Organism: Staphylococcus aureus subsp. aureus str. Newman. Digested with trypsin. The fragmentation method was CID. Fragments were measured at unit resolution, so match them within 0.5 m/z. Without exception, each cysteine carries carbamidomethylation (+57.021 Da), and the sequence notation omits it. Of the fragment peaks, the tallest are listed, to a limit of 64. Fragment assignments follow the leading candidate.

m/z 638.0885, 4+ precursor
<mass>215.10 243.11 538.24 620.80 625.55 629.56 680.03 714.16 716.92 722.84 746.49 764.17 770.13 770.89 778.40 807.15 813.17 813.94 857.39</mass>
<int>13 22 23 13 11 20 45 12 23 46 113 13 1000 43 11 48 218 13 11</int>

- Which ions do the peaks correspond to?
  538.24 [y15 3+] | 680.03 [y18 3+ +YFD] | 746.49 [y20 3+ +AQ] | 770.13 [y21 3+ +A] | 813.17 [y22 3+ +E] | 243.11 [b2 +IE]

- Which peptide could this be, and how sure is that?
  IEAAQYFDGKGEIPREDVATVLK, 99%

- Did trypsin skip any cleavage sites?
  2 missed: after K10 and R15.

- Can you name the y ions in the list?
  y15, y18, y20, y21 and y22.